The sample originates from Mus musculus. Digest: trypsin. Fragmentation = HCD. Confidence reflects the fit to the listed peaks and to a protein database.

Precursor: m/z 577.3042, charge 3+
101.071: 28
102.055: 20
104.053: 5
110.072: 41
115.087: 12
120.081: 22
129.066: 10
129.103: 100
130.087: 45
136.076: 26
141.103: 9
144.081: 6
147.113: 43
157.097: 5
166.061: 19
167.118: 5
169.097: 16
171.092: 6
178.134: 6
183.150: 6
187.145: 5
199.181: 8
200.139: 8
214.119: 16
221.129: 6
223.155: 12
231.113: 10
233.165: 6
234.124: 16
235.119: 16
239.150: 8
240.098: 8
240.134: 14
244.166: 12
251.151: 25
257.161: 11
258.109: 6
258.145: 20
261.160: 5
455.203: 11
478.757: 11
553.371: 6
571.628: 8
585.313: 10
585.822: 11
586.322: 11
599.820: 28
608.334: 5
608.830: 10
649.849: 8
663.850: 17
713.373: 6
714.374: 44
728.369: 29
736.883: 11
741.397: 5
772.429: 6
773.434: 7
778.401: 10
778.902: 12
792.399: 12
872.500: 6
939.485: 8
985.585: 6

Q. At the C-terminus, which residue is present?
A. Lysine (K)

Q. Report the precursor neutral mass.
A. 1728.891 Da = 3 × (m/z − 1.00728).

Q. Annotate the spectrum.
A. 147.113 y1 +K | 585.313 b5 | 713.373 b6 +Q | 478.757 b8(2+) +SR | 599.820 b10(2+) +IE | 663.850 b11(2+) +Q | 728.369 b12(2+) +E | 792.399 b13(2+) +Q | 129.103 y1-18 | 130.087 y1-17 | 257.161 y2-18 | 258.145 y2-17 | 455.203 b4-17 | 939.485 b8-17 | 231.113 a2 | 571.628 parent-17(3+) | 101.071 Q immonium | 102.055 E immonium | 120.081 F immonium

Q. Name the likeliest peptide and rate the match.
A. [Gln->pyro-Glu]-QFRGLQSRIEQEQK, 99%

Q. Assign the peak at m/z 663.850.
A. mz=663.850; ion=b11(2+); description=the first 11 residues (QFRGLQSRIEQ), charge 2+

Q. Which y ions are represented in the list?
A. y1.